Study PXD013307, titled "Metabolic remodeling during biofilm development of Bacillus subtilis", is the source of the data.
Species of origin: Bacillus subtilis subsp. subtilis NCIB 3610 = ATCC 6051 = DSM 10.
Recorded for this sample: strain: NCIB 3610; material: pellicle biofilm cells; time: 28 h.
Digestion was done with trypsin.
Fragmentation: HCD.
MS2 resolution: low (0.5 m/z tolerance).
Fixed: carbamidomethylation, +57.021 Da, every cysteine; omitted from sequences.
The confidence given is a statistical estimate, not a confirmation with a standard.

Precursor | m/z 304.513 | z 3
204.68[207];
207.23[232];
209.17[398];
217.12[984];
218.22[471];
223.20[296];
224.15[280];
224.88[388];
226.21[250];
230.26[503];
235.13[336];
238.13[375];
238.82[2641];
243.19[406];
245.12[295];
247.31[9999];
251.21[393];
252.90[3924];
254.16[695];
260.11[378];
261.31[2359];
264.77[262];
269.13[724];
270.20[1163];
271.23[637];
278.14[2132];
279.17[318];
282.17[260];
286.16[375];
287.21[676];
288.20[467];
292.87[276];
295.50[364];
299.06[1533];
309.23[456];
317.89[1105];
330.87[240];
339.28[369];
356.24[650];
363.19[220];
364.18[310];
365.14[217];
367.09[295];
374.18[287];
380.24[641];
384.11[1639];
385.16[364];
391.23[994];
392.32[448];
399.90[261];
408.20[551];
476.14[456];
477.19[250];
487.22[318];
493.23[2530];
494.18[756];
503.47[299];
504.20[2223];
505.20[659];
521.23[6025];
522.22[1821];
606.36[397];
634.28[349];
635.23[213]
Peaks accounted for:
278.14	y2
391.23	y3
270.20	b2
384.11	b3
521.23	b4
261.31	b4++
634.28	b5
317.89	b5++
356.24	a3
385.16	b3 isotope
522.22	b4 isotope
Assignment: IRNHLMK
Est. probability: 95%
Mods: none
Molecular formula: C39H70N14O9S
Monoisotopic mass: 910.5171 Da
Intensity explained: 31%
Backbone bonds with an ion: 4 of 6
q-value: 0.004
Source protein: Septum site-determining protein MinD (minD, Q01464)
Protein's organism: Bacillus subtilis
Neutral mass: 910.517 Da